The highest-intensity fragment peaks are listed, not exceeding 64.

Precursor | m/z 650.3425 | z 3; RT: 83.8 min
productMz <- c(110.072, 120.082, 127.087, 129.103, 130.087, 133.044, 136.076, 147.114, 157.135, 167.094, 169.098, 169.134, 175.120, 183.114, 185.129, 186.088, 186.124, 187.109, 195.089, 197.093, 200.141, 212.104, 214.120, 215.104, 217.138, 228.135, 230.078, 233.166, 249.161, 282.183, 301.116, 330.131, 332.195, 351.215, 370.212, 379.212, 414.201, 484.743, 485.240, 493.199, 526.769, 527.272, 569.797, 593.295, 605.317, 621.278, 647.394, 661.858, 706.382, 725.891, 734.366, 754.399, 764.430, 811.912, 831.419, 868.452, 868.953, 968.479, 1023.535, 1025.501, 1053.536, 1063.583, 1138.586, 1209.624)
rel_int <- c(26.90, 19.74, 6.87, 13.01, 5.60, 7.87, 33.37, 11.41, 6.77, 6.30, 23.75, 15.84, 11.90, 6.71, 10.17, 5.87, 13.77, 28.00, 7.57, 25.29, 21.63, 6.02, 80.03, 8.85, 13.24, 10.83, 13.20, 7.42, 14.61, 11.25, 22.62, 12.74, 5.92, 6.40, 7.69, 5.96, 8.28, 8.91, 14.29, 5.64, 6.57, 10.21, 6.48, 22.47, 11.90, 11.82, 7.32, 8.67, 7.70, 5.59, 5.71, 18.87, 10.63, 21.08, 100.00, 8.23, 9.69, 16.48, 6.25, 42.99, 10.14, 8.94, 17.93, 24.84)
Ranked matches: {"VNLN(deam)GGAIALGHPLGC(cam)TGAR": "99%"}
Elemental formula: C82H137N27O26S
Calculated monoisotopic mass: 1947.9949 Da
Error: +5.5 ppm
Matched intensity: 61%
Cleavages seen: 13 of 19
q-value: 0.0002
Neutral mass: 1948.006 Da
Order taken from the database: V1-N2, G6-A7, G15-A19
What each peak is:
- imm(H), 110.072
- imm(C(cam)), 133.044
- int AI-CO, 157.135
- int GH-CO, 167.094
- y1, 175.120
- int AI, 185.129
- int GGA, 186.088
- a2, 186.124
- int GH, 195.089
- b2-NH3, 197.093
- int NL-CO, 200.141
- b2, 214.120
- int NL, 228.135
- int N(deam)GG, 230.078
- int N(deam)GGA, 301.116
- int ALGH, 379.212
- y9^2, 484.743
- y11^2, 569.797
- y12^2, 605.317
- y6, 621.278
- y13^2, 661.858
- y15^2, 725.891
- y7, 734.366
- y16^2, 754.399
- y17^2, 811.912
- y8, 831.419
- y18^2, 868.452
- y18^2+i, 868.953
- y9, 968.479
- y10, 1025.501
- y11, 1138.586
- y12, 1209.624

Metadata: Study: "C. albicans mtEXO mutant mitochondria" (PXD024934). Sampled organism(s): Candida albicans. Sample details: material: isolated mitochondria; extract: FASP trypsin digest. Peptides were generated by digestion with trypsin. MS instrument: LTQ Orbitrap Elite | fragmentation: HCD.